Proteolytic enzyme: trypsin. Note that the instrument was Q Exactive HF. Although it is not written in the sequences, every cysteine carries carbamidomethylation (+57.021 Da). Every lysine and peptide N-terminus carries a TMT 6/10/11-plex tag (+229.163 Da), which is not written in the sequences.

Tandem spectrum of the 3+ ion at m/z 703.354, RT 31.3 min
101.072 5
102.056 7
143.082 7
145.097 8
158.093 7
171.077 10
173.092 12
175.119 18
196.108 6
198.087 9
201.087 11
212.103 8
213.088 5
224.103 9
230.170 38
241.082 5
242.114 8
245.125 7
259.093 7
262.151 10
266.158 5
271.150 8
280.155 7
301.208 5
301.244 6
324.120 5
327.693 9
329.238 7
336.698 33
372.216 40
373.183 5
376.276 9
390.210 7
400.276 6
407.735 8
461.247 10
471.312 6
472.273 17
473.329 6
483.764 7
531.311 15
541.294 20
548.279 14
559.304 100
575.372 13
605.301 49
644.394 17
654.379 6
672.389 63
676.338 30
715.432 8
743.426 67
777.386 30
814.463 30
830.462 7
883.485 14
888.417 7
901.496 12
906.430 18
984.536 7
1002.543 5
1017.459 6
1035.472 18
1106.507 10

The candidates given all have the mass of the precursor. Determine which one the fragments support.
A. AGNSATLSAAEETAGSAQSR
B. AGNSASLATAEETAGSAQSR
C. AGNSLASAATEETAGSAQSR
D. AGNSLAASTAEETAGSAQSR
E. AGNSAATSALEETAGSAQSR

Answer: D
Number of matched b and y ions: 15 for A, 17 for B, 17 for C, 19 for D and 13 for E.

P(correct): 0.99
Peak assignments:
imm Q	101.072
imm E	102.056
AA internal	143.082
TA-CO internal	145.097
y(1)-NH3	158.093
TA internal	173.092
y(1)	175.119
AE internal	201.087
intact tag	230.170
EE-H2O internal	241.082
y(2)-NH3	245.125
EE internal	259.093
y(2)	262.151
b(1)	301.208
y(3)-NH3	373.183
y(3)	390.210
y(4)	461.247
b(3)	472.273
a(4)	531.311
b(4)-H2O	541.294
y(5)	548.279
b(4)	559.304
y(6)	605.301
a(5)	644.394
b(5)-H2O	654.379
b(5)	672.389
y(7)	676.338
a(6)	715.432
b(6)	743.426
y(8)	777.386
b(7)	814.463
b(8)-H2O	883.485
y(9)-H2O	888.417
b(8)	901.496
y(9)	906.430
b(9)-H2O	984.536
b(9)	1002.543
y(10)-H2O	1017.459
y(10)	1035.472
y(11)	1106.507